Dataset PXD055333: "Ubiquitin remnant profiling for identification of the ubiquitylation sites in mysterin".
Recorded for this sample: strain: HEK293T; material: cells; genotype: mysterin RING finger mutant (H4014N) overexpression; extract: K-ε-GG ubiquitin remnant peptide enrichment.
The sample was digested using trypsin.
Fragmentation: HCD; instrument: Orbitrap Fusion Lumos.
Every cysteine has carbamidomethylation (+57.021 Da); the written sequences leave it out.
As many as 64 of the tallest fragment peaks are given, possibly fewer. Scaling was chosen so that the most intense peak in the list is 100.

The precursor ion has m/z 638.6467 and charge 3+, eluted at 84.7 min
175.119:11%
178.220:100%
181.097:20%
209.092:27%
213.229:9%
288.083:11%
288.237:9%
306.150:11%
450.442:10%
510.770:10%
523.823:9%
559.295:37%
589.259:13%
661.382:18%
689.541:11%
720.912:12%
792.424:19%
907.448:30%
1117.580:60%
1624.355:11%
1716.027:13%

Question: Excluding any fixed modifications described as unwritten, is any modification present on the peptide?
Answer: Yes - cyclisation to pyroglutamate on the N-terminus and a diglycine remnant of ubiquitin on K12.

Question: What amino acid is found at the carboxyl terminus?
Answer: Arginine [R].

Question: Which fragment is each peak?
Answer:
1117.580  y8
559.295  y8²⁺
907.448  y6
209.092  b2
181.097  a2
792.424  y5
661.382  y4
589.259  internal PSQFE
175.119  y1
510.770  y7²⁺

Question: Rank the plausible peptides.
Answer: (-17.03)-QPPSQFEPLDMK(+114.04)LMR [99%]